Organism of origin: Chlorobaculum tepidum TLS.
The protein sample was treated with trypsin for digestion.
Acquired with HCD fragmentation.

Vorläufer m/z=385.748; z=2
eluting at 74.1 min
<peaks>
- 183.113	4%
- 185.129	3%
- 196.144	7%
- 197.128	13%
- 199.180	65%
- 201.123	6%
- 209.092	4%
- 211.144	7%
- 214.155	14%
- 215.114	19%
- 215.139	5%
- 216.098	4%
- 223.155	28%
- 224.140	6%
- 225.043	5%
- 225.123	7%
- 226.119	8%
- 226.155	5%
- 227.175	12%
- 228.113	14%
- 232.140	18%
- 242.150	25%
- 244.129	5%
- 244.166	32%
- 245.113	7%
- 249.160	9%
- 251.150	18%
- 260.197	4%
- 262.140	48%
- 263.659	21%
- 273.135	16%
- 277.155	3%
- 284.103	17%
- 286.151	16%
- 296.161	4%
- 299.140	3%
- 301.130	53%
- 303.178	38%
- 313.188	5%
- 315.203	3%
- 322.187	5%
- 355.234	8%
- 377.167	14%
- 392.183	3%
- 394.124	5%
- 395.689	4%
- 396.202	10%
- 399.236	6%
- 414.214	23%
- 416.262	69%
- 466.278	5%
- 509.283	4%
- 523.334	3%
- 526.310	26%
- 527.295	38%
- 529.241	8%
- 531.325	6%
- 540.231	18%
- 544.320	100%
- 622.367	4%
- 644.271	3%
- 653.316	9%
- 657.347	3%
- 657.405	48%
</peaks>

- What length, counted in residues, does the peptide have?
  Length: 7 residues.

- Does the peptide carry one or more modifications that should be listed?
  None.

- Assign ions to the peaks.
  232.140 y2, 303.178 y3, 416.262 y4, 544.320 y5, 657.405 y6, 227.175 b2, 355.234 b3, 215.114 y2-17, 286.151 y3-17, 399.236 y4-17, 527.295 y5-17, 199.180 a2, 185.129 LA internal, 214.155 LQ-28 internal, 242.150 LQ internal, 313.188 QLA internal

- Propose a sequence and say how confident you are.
  ILQLAGR, probability 99%